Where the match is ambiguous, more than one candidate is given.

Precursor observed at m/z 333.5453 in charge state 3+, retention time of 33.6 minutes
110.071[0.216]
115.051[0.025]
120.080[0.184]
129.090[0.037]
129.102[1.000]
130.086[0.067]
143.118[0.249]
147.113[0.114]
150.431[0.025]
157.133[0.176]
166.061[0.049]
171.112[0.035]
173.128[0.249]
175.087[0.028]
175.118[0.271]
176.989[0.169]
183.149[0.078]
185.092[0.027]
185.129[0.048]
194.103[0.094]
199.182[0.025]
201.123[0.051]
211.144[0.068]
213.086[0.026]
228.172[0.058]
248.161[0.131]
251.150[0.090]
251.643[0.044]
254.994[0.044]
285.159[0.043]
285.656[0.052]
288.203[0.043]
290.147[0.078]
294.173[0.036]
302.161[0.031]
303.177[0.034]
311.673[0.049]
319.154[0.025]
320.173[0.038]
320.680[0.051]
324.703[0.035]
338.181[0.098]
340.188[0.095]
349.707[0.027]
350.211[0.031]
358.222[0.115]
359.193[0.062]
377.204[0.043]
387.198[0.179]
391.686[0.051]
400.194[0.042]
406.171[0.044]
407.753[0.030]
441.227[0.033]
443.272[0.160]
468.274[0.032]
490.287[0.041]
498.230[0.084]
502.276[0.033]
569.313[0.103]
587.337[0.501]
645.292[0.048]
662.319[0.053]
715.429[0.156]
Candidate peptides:
- LAVKPIETK 99%
Monoisotopic mass: 997.6172 Da; Intensity explained: 46%; Bond coverage: 8 of 8; Neutral mass: 997.614 Da; Residues the ladder does not order: none
Peak identities: 129.102 is y1-H2O; 130.086 is y1-NH3; 147.113 is y1; 157.133 is a2; 185.129 is b2; 248.161 is y2; 285.656 is y5-NH3 2+; 294.173 is y5 2+; 340.188 is PIE internal; 349.707 is y6-NH3 2+; 358.222 is y6 2+; 359.193 is y3-H2O; 377.204 is y3; 407.753 is y7 2+; 443.272 is y8 2+; 490.287 is y4; 587.337 is y5; 715.429 is y6

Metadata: Biological source: Cricetulus griseus. The sample: strain: CHO-K1 (monoclonal antibody producing); material: cells; medium: SFM-II; treatment: 37 °C (no shift). Proteolysis: trypsin. MS instrument: Orbitrap Eclipse | fragmentation: HCD.